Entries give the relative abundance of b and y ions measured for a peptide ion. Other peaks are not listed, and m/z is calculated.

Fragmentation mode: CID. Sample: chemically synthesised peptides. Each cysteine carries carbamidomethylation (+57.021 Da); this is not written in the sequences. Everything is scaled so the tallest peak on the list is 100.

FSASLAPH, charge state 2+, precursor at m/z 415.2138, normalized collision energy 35
156.08:7[y1] 235.11:55[b2]
253.13:12[y2] 298.16:4[y6(2+)]
306.14:4[b3] 324.17:34[y3]
341.68:6[y7(2+)] 393.18:13[b4]
437.25:23[y4] 506.26:14[b5]
524.28:42[y5] 577.30:6[b6]
595.32:100[y6] 674.35:1[b7]
682.35:14[y7]

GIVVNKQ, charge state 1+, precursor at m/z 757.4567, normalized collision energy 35
270.18:47[b3] 275.17:31[y2]
369.25:34[b4] 389.21:69[y3]
483.29:52[b5] 488.28:60[y4]
587.35:50[y5] 611.39:100[b6]
700.44:1[y6]

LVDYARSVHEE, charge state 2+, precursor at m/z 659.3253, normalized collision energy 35
213.16:2[b2] 277.10:1[y2]
328.19:7[b3] 378.69:2[y6(2+)]
403.21:2[b7(2+)] 414.16:27[y3]
452.75:2[b8(2+)] 491.25:2[b4]
495.74:36[y8(2+)] 513.23:5[y4]
521.28:56[b9(2+)] 553.25:41[y9(2+)]
562.29:4[b5] 585.80:100[b10(2+)]
600.26:7[y5] 602.78:19[y10(2+)]
718.39:6[b6] 756.36:8[y6]
805.42:4[b7] 827.40:16[y7]
904.49:53[b8] 990.46:7[y8]
1041.55:25[b9] 1105.49:30[y9]

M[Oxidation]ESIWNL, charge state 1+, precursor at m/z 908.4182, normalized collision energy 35
277.09:16[b2] 364.12:9[b3]
432.22:21[y3] 477.20:33[b4]
545.31:9[y4] 632.34:14[y5]
663.28:100[b5] 761.38:5[y6]
777.32:78[b6]

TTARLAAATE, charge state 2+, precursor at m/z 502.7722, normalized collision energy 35
148.06:9[y1] 203.10:5[b2]
249.11:53[y2] 272.17:2[b5(2+)]
274.14:2[b3] 307.68:1[b6(2+)]
320.15:18[y3] 343.20:3[b7(2+)]
366.21:1[y7(2+)] 378.72:5[b8(2+)]
391.18:27[y4] 401.72:4[y8(2+)]
429.25:66[b9(2+)] 452.25:2[y9(2+)]
462.22:8[y5] 543.32:8[b5]
575.30:8[y6] 614.36:58[b6]
685.40:52[b7] 731.40:3[y7]
756.44:100[b8] 802.44:13[y8]
857.48:52[b9]